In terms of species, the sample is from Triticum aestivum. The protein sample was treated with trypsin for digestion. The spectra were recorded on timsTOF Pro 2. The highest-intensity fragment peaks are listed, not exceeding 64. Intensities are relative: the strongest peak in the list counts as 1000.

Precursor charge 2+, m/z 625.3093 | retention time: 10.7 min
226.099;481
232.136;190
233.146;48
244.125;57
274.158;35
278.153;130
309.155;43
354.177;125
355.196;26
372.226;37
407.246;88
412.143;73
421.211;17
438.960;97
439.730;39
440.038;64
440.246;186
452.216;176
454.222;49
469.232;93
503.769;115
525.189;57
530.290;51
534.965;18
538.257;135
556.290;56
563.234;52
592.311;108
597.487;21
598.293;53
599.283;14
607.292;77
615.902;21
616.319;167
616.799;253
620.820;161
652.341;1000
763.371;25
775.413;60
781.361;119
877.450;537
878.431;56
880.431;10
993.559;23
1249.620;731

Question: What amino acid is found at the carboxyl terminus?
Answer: Arginine, written R.

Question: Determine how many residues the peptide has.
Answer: Its length is 11 residues.

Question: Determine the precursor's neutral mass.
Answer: Neutral mass: 1248.604 Da; formula: (m/z − 1.00728) × 2.

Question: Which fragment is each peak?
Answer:
  232.136 y2
  278.153 y5²⁺
  652.341 y6
  878.431 y8
  439.730 y8²⁺
  503.769 y9²⁺
  469.232 b4
  598.293 b5
  538.257 b10²⁺
  763.371 y7-H2O
  354.177 b3-H2O
  452.216 b4-NH3
  616.319 prec-H2O²⁺
  616.799 prec-NH3²⁺
  1249.620 prec
  355.196 internal-KPE
  421.211 internal-PEPP

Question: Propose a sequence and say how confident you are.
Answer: QDKPEPPPEGR (prob. 99%)